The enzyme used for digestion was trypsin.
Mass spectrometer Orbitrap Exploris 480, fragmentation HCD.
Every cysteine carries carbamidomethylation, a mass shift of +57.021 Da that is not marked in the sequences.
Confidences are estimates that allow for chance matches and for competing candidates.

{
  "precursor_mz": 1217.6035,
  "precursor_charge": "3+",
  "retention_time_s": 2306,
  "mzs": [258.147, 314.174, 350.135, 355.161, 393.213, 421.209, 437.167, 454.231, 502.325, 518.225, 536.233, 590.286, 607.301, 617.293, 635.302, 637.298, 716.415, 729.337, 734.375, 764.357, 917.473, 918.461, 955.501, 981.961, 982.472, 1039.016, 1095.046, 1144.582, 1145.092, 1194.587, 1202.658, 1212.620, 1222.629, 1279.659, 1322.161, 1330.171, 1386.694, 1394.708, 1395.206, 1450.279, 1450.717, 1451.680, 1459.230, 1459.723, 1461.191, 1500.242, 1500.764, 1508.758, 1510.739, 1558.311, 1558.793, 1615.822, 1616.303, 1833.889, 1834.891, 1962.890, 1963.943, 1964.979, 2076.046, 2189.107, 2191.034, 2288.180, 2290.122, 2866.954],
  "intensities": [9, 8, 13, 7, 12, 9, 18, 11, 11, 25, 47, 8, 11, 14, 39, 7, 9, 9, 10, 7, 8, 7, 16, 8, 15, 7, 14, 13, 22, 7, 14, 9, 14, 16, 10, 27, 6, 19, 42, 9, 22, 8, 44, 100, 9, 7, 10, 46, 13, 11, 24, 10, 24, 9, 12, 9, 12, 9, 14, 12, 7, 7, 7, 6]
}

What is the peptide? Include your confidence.
VSAYDVVEETNGVVLLECNEEVTQEKVDELLK - near certain, 99%

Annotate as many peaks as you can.
- b3, 258.147
- int. DVV, 314.174
- int. AYD, 350.135
- a4, 393.213
- b4, 421.209
- int. SAYD, 437.167
- y4, 502.325
- b5-H2O, 518.225
- b5, 536.233
- b6-H2O, 617.293
- b6, 635.302
- y6, 716.415
- b7, 734.375
- y16++, 981.961
- y18++, 1095.046
- y19++, 1144.582
- y19++ isotope, 1145.092
- y10, 1202.658
- y21++, 1222.629
- y22++, 1279.659
- y23++, 1330.171
- y24++, 1394.708
- y24++ isotope, 1395.206
- y25-NH3++, 1450.717
- y25++, 1459.230
- y25++ isotope, 1459.723
- y26-NH3++, 1500.242
- y26++, 1508.758
- y27++, 1558.311
- b15-NH3, 1558.793
- y28++, 1615.822
- y15, 1833.889
- y15 isotope, 1834.891
- y17, 2076.046
- y18, 2189.107
- y19, 2288.180

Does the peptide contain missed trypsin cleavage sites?
Missed after K26; count 1.